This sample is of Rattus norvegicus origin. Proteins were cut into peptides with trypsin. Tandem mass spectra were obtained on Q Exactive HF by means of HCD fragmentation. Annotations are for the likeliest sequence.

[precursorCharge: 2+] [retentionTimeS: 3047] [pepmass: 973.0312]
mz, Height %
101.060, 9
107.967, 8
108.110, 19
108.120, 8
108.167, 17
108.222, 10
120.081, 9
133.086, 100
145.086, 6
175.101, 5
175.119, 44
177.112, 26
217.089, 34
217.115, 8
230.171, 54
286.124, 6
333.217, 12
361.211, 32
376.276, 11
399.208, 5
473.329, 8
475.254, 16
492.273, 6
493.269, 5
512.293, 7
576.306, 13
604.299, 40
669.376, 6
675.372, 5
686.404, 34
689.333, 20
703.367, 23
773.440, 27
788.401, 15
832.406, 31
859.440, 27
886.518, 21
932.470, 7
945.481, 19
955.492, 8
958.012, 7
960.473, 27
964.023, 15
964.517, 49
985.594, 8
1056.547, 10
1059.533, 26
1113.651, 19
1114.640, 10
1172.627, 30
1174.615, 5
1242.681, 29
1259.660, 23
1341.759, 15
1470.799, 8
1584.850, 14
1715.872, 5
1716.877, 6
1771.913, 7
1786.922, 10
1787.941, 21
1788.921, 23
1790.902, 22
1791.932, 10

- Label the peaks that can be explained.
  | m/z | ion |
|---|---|
| 175.12 | y1 |
| 686.40 | y6 |
| 773.44 | y7 |
| 886.52 | y8 |
| 985.59 | y9 |
| 1113.65 | y10 |
| 1242.68 | y11 |
| 1341.76 | y12 |
| 1470.80 | y13 |
| 1584.85 | y14 |
| 361.21 | b1 |
| 475.25 | b2 |
| 604.30 | b3 |
| 703.37 | b4 |
| 832.41 | b5 |
| 960.47 | b6 |
| 1059.53 | b7 |
| 1172.63 | b8 |
| 1259.66 | b9 |
| 669.38 | y6-NH3 |
| 333.22 | a1 |
| 576.31 | a3 |
| 675.37 | a4 |
| 932.47 | a6 |
| 964.02 | prec-H2O 2+ |
| 964.52 | prec-NH3 2+ |
| 286.12 | internal PGM |
| 399.21 | internal PGML |
| 512.29 | internal PGMLL |
| 230.17 | cleaved tag |

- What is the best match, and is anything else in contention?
  1) [TMT6plex]-MNEVEQVLSPGMLLR 0.99

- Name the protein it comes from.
  Serpin family A member 4 (Serpina4, A0ABK0LIE8), residues 313 to 327.

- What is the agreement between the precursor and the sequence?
  We calculate m/z 973.0260, so the error is +5.3 ppm.

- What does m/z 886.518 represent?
  Ion: y8. m/z: 886.518. Corresponds to the last 8 residues (LSPGMLLR), charge 1+.

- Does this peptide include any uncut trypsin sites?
  No missed cleavages.